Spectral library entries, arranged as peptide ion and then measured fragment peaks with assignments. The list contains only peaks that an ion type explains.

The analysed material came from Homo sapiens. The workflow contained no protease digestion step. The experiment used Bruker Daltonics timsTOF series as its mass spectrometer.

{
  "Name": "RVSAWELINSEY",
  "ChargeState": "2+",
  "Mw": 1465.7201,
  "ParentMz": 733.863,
  "mz": [955.535,842.448,729.361,1138.610,1069.571,600.318,512.196,625.279,607.270,814.452,927.532,1286.664,578.804,643.317,1285.661,413.212,721.344,444.208,495.168,331.119,316.130],
  "I": [10000,7939,5146,2622,2175,1624,1313,961,728,668,661,560,518,450,408,369,362,356,326,320,315],
  "ann": ["b8","b7","b6","b10-H2O","b9","b5","y4","y5","y5-H2O","a7","a8","b11 13C","b10^2","b11^2","b11","b7-NH3^2","y6-NH3","internal INSE","y4-NH3","internal NSE","internal WE"]
}
Assignment confidence: 0.99

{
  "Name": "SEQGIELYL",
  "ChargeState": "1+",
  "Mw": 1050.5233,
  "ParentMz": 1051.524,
  "mz": [644.278,757.358,626.273,920.431,515.245,402.164],
  "I": [10000,7967,7776,5556,4069,3431],
  "ann": ["b6","b7","b6-H2O","b8","b5","b4"]
}
Assignment confidence: 0.98

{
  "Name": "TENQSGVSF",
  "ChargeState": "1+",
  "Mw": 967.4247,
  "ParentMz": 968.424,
  "mz": [716.319,542.222,786.332,473.191,803.353,617.251,600.221,688.324,950.406,496.240,599.233,345.135],
  "I": [10000,8217,7300,6658,5429,3742,3402,3027,2846,2677,2596,2477],
  "ann": ["b7","b5-H2O","b8-NH3","b4","b8","b6","b6-NH3","a7","precursor-H2O","y5","b6-H2O","b3"]
}
Assignment confidence: 0.99

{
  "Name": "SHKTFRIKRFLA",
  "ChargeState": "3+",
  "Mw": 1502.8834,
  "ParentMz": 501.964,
  "mz": [1279.789,1503.873,1416.838,1151.694,1262.768,1134.669,747.473,1414.833,709.432,1399.813,708.928,525.827,1284.700,225.100,577.853,496.292,634.405],
  "I": [10000,9590,3274,3232,1814,626,354,349,315,235,211,190,175,154,148,145,125],
  "ann": ["y10","precursor","y11","y9","y10-NH3","y9-NH3","y6","b11","y11^2 13C","y11-NH3","y11^2","y8^2","b10-NH3","b2","b9^2","precursor-NH3^3","y5"]
}
Assignment confidence: 0.99